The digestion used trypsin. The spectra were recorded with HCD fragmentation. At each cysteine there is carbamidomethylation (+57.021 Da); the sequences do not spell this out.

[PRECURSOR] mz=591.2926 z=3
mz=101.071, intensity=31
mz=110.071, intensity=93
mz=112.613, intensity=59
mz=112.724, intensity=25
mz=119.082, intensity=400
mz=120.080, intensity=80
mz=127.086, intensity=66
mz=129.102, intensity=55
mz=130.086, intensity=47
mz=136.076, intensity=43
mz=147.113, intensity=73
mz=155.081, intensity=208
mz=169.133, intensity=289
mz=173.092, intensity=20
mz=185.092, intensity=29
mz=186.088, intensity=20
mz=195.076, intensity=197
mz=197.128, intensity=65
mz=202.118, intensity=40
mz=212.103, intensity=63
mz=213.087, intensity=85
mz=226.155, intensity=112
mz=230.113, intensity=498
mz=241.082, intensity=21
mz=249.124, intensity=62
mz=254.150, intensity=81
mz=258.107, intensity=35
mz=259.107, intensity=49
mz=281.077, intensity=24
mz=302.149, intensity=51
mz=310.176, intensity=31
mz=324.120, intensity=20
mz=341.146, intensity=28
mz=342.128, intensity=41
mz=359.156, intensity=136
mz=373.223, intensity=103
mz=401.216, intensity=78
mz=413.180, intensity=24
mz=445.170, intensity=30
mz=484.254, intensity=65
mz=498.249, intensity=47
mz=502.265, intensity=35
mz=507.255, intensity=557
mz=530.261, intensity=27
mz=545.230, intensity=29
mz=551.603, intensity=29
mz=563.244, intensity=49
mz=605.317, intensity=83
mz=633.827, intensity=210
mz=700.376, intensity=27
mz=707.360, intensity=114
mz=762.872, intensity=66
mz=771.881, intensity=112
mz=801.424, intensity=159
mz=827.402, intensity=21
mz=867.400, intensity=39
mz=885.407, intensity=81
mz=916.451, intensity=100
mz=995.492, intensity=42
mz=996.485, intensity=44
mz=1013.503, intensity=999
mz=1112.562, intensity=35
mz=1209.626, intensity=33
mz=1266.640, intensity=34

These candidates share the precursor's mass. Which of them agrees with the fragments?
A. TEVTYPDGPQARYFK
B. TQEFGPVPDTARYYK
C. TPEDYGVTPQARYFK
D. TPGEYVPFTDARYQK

B. Matched b and y ions by option: 1 for A, 18 for B, 1 for C and 1 for D.

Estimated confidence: 0.99
Peak identities: imm(Q) (101.071), imm(F) (120.080), internal-GP-CO (127.086), y1-H2O (129.102), y1-NH3 (130.086), imm(Y) (136.076), y1 (147.113), internal-GP (155.081), internal-PV-CO (169.133), internal-TA (173.092), internal-PV (197.128), a2 (202.118), b2-H2O (212.103), b2-NH3 (213.087), b2 (230.113), internal-GPV (254.150), internal-QE (258.107), internal-FGP (302.149), y2 (310.176), b3-H2O (341.146), b3-NH3 (342.128), b3 (359.156), y6²⁺ (401.216), y8-H2O²⁺ (498.249), y8²⁺ (507.255), b5-H2O (545.230), b5 (563.244), y10²⁺ (605.317), y11²⁺ (633.827), y5 (700.376), y12²⁺ (707.360), y13-H2O²⁺ (762.872), y13²⁺ (771.881), y6 (801.424), y14-NH3²⁺ (827.402), y7 (916.451), y8-H2O (995.492), y8-NH3 (996.485), y8 (1013.503), y9 (1112.562), y10 (1209.626), y11 (1266.640)